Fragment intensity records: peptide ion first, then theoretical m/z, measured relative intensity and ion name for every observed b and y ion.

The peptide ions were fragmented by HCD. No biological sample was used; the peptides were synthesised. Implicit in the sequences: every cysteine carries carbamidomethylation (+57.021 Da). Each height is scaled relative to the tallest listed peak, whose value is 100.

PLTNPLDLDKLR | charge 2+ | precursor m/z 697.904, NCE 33
[175.1190, 9] y1
[211.1441, 44] b2
[288.2030, 4] y2
[312.1918, 24] b3
[380.2216, 3] y6 2+
[416.2980, 24] y3
[426.2347, 19] b4
[485.2900, 31] y8 2+
[523.2875, 2] b5
[531.3250, 5] y4
[542.3115, 9] y9 2+
[592.8353, 15] y10 2+
[644.4090, 23] y5
[649.3774, 6] y11 2+
[751.3985, 3] b7
[759.4359, 17] y6
[872.5200, 10] y7
[969.5728, 100] y8
[979.5095, 2] b9
[1083.6157, 27] y9
[1184.6633, 44] y10
[1297.7474, 6] y11

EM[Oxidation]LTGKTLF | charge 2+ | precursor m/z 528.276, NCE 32
[166.0863, 100] y1
[277.0853, 40] b2
[279.1703, 12] y2
[390.1693, 7] b3
[508.3130, 10] y4
[565.3344, 48] y5
[666.3821, 55] y6
[777.3811, 10] b7
[779.4662, 42] y7
[890.4652, 7] b8

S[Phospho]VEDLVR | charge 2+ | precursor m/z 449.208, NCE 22
[175.1190, 13] y1
[267.0740, 4] b2
[274.1874, 16] y2
[316.1741, 8] y5 2+
[365.7083, 2] y6 2+
[387.2714, 13] y3
[396.1166, 2] b3
[502.2984, 40] y4
[631.3409, 100] y5
[730.4094, 10] y6

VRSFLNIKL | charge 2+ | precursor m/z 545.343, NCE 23
[132.1019, 5] y1
[260.1969, 24] y2
[359.2057, 5] b6 2+
[373.2809, 3] y3
[415.7478, 4] b7 2+
[479.7953, 14] b8 2+
[603.3613, 6] b5
[717.4042, 31] b6
[830.4883, 100] b7
[958.5833, 3] b8

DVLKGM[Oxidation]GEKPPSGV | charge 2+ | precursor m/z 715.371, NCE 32
[118.0863, 2] y1
[215.1026, 32] b2
[262.1397, 2] y3
[328.1867, 9] b3
[359.1925, 15] y4
[456.2453, 100] y5
[513.3031, 6] b5
[536.2788, 3] b10 2+
[551.7817, 36] y11 2+
[584.3402, 12] y6
[584.8052, 2] b11 2+
[608.3237, 24] y12 2+
[628.3212, 3] b12 2+
[656.8319, 2] b13 2+
[657.8579, 5] y13 2+
[660.3385, 4] b6
[713.3828, 1] y7
[770.4043, 12] y8
[846.4026, 3] b8
[917.4397, 4] y9
[974.4612, 29] y10
[1071.5503, 2] b10
[1102.5562, 6] y11
[1215.6401, 2] y12

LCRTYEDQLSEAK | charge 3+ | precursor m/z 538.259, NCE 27
[147.1128, 26] y1
[218.1499, 42] y2
[274.1220, 5] b2
[347.1925, 5] y3
[412.1920, 11] b6 2+
[434.2245, 84] y4
[469.7055, 37] b7 2+
[531.2708, 5] b4
[533.7347, 42] b8 2+
[547.3086, 84] y5
[670.3281, 32] y11 2+
[675.3672, 26] y6
[694.3341, 21] b5
[750.3434, 100] y12 2+
[790.3941, 37] y7
[823.3767, 26] b6
[919.4367, 26] y8
[938.4036, 32] b7
[1066.4623, 21] b8

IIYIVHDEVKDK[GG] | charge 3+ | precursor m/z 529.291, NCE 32
[227.1754, 18] b2
[261.1557, 17] y1
[376.1827, 13] y2
[390.2387, 8] b3
[492.7409, 59] y7 2+
[504.2776, 17] y3
[542.2751, 36] y8 2+
[598.8171, 16] y9 2+
[603.3461, 9] y4
[680.3488, 100] y10 2+
[732.3887, 9] y5
[736.8908, 29] y11 2+
[847.4156, 36] y6
[984.4745, 45] y7
[1082.5880, 3] b9
[1083.5430, 19] y8

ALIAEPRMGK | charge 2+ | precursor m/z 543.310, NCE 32
[147.1128, 14] y1
[185.1284, 56] b2
[204.1343, 3] y2
[298.2125, 18] b3
[335.1747, 1] y3
[359.1892, 3] y6 2+
[369.2496, 5] b4
[394.7078, 10] y7 2+
[451.2498, 43] y8 2+
[491.2759, 2] y4
[498.2922, 2] b5
[507.7919, 8] y9 2+
[588.3286, 75] y5
[717.3712, 31] y6
[788.4083, 100] y7
[901.4924, 50] y8
[939.5081, 2] b9

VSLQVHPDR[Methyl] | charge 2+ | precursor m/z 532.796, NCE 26
[187.1077, 10] b2
[189.1346, 15] y1
[269.6403, 3] y4 2+
[300.1918, 4] b3
[304.1616, 2] y2
[319.1745, 5] y5 2+
[383.2037, 16] y6 2+
[401.2143, 70] y3
[428.2504, 31] b4
[439.7458, 69] y7 2+
[483.2618, 66] y8 2+
[527.3188, 16] b5
[538.2732, 100] y4
[637.3416, 56] y5
[664.3777, 25] b6
[765.4002, 32] y6
[876.4574, 6] b8
[878.4843, 11] y7
[965.5163, 5] y8

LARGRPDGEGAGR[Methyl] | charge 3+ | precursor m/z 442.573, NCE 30
[185.1284, 2] b2
[189.1346, 5] y1
[246.1561, 4] y2
[277.6797, 14] b5 2+
[317.1932, 4] y3
[374.2146, 28] y4
[383.7196, 100] b7 2+
[386.6828, 6] y8 2+
[412.2303, 2] b8 2+
[476.7516, 6] b9 2+
[493.2441, 14] y10 2+
[503.2572, 5] y5
[505.2623, 4] b10 2+
[540.7809, 7] b11 2+
[560.2787, 58] y6
[569.2916, 13] b12 2+
[675.3057, 4] y7
[772.3584, 7] y8

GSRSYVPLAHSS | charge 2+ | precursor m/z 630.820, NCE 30
[106.0499, 2] y1
[193.0819, 11] y2
[301.1619, 3] b3
[330.1408, 38] y3
[374.1928, 12] b7 2+
[401.1779, 10] y4
[430.7349, 6] b8 2+
[466.2534, 10] b9 2+
[514.2620, 2] y5
[534.7829, 50] b10 2+
[551.2573, 3] b5
[578.2989, 46] b11 2+
[611.3148, 23] y6
[650.3256, 39] b6
[747.3784, 2] b7
[860.4625, 22] b8
[931.4996, 100] b9
[1068.5585, 2] b10

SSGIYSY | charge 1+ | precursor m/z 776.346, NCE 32
[175.0713, 9] b2
[182.0812, 31] y1
[232.0928, 100] b3
[269.1132, 63] y2
[345.1768, 77] b4
[432.1765, 26] y3
[508.2402, 15] b5